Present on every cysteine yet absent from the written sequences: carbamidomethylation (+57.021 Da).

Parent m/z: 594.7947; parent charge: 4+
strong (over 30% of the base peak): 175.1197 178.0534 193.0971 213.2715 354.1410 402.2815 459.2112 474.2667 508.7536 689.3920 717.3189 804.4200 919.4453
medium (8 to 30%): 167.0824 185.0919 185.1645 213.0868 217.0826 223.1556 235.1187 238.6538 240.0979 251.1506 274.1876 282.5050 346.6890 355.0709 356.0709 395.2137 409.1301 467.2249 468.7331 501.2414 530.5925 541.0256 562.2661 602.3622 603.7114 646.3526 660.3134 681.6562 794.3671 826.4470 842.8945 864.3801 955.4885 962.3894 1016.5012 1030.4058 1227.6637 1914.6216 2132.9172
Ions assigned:
175.1197  y1+
217.0826  b2+
346.6890  b6++
354.1410  b3+
395.2137  b7++
467.2249  b4+
474.2667  y4+
562.2661  y15+++
602.3622  y5+
660.3134  y11++
689.3920  y6+
794.3671  y14++
826.4470  y7+
842.8945  y15++
955.4885  y8+
Matches:
1) SEHLKPPPGNCGFEHSKPTTR (high)
Modifications: only the fixed ones; Formula: C102H158N32O32S; Precursor error: +2.4 ppm; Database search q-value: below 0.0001; From protein: Disintegrin and metalloproteinase domain-containing protein 19 (ADAM19, Q9H013); Residues: 164-184; Protein's organism: Homo sapiens; Residues whose order the peaks leave open: S1-E2, K5-P6, P8-N10, C11-F13, P18-T20

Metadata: Organism of origin: Homo sapiens. Sample conditions: strain: MDA-MB-231; material: conditioned medium (secretome); health: breast cancer; time: 48 h conditioning. For digestion, trypsin was used. Instrument of acquisition: Q Exactive HF.